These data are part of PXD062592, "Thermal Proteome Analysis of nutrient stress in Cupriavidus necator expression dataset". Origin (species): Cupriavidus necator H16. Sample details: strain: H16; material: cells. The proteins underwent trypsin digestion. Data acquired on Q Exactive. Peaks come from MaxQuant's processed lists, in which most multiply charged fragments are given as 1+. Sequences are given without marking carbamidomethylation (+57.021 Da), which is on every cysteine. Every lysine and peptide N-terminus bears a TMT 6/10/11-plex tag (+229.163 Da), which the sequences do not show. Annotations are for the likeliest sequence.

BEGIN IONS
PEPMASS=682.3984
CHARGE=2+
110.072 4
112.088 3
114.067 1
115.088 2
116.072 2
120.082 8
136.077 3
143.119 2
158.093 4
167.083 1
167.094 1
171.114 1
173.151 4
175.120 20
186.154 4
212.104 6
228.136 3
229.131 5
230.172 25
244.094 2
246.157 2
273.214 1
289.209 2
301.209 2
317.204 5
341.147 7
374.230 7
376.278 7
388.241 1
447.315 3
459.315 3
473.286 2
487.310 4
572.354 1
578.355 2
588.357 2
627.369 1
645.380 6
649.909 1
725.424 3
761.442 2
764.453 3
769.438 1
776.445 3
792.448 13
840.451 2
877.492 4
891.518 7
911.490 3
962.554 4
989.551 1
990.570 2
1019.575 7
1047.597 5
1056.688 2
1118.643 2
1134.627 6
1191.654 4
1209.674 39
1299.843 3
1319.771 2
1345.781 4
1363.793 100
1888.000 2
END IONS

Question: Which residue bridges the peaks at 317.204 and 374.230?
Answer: A gap of 57.026 fits glycine (G), residue mass 57.021.

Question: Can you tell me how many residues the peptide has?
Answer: The peptide has 12 residues.

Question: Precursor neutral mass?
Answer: First m/z − 1.00728, then × 2: 1362.782 Da.

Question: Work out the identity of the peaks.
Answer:
112.088: imm. R-NH3
120.082: imm. F
158.093: y1-NH3
175.120: y1
228.136: internal-VAG
229.131: y2-NH3
230.172: intact tag
246.157: y2
289.209: a1
317.204: b1
374.230: b2
459.315: a3
473.286: y5
487.310: b3
572.354: y6
588.357: b4
627.369: b5-H2O
645.380: b5
764.453: a6
776.445: y8
792.448: b6
877.492: y9
891.518: b7
962.554: b8
990.570: y10
1019.575: b9
1047.597: y11
1118.643: b10
1363.793: p

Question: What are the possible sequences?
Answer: SGLTGFVAGVAR
Confidence: 99%

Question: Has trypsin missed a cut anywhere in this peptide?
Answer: No missed sites.

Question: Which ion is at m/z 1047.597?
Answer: The m/z 1047.597 peak is y11, meaning the last 11 residues (GLTGFVAGVAR), charge 1+.

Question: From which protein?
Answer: Dehydrogenase with different specificities (Related to short-chain alcohol dehydrogenases) (H16_A0931, Q0KD44), residues 161 to 172.

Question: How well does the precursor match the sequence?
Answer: The theoretical m/z is 682.3984, which gives an error of 0.0 ppm.